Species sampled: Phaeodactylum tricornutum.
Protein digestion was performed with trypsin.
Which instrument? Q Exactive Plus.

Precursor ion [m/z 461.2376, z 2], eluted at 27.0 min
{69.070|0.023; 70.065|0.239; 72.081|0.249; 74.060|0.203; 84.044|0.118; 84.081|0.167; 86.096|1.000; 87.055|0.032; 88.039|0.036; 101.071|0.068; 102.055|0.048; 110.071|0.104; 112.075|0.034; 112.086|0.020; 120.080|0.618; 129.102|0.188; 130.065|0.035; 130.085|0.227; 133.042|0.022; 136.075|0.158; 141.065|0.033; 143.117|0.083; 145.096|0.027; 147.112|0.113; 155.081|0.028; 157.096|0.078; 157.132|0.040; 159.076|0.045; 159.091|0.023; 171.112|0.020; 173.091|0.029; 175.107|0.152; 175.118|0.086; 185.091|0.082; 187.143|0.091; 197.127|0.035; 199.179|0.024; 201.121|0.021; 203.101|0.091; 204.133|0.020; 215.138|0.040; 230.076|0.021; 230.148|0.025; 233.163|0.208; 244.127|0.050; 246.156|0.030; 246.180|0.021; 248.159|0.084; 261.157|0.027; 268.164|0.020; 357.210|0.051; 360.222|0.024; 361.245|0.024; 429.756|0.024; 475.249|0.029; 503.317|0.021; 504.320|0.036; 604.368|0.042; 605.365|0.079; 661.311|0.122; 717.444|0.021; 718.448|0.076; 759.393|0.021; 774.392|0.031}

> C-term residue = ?
Lysine, K.

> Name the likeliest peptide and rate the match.
FLGEDNVK
Confidence: 99%

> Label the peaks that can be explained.
147.112 y1; 246.180 y2; 360.222 y3; 475.249 y4; 661.311 y6; 774.392 y7; 261.157 b2; 129.102 y1-H2O; 130.085 y1-NH3; 233.163 a2; 143.117 int(LG-CO); 171.112 int(LG); 230.076 int(DN); 72.081 imm V; 84.044 imm E-H2O; 84.081 imm K-NH3; 86.096 imm L/I; 87.055 imm N; 88.039 imm D; 102.055 imm E; 120.080 imm F

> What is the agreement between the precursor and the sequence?
The error is +0.3 ppm relative to the theoretical m/z of 461.2374.